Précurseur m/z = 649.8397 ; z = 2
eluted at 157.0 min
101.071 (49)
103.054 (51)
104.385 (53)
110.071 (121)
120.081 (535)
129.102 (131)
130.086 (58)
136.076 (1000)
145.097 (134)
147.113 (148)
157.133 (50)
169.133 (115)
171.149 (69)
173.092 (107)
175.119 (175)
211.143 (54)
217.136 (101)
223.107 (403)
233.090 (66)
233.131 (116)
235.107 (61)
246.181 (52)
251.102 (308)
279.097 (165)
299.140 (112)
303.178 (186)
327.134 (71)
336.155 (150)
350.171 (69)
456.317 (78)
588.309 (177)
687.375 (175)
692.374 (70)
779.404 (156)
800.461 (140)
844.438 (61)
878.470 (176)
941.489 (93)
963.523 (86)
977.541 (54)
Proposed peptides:
1. TAYYLVGIDGAR - 0.99
Modifications: none
Elemental formula: C59H91N15O18
Precursor error: -1.4 ppm
Neutral mass: 1297.665 Da
Order taken from the database: T1-A2, G7-D9, G10-A11
Peak identities:
Y immonium: 136.076
y3: 303.178
y6: 588.309
y1: 175.119
y7: 687.375
b3: 336.155
y8: 800.461
a2: 145.097
b2: 173.092
y9: 963.523

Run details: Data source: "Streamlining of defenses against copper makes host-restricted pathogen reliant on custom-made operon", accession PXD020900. organism=Bordetella bronchiseptica. Digestion was done with trypsin. These spectra were measured on Q Exactive.